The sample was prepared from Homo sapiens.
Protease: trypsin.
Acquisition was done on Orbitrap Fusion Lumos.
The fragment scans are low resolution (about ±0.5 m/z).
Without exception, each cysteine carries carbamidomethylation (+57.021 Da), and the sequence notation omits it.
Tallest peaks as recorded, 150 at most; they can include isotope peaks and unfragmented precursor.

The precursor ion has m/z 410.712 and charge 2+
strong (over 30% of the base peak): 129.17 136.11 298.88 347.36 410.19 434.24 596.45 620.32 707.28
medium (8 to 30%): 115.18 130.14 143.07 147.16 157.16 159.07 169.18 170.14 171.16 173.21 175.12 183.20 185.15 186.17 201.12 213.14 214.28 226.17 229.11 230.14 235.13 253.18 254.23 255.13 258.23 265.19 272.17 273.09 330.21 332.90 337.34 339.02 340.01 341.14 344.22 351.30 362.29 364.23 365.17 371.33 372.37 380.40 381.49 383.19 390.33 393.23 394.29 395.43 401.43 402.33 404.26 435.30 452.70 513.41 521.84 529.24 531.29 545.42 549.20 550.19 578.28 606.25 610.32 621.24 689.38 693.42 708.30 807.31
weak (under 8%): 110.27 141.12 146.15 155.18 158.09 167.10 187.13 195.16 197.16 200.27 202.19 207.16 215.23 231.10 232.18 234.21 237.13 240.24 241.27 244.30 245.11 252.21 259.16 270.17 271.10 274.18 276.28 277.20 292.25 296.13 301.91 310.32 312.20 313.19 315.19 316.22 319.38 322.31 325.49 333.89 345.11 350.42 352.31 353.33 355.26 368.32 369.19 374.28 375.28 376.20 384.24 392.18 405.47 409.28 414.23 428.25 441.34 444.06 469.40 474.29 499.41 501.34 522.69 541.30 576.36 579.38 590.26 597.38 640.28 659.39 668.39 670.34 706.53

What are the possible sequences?
LSADTASR (0.99)

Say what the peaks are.
y1 (175.12), y4 (434.24), y5 (549.20), y6 (620.32), y7 (707.28), b2 (201.12), b3 (272.17), y1-H2O (157.16), y3-H2O (315.19), b2-H2O (183.20), b3-H2O (254.23), b6-H2O (541.30), a2 (173.21), y5-H2O or a6 (531.29), y4 13C (435.30), y5 13C (550.19), y6 13C (621.24), y7 13C (708.30)

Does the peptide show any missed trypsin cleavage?
Missed cleavages: none.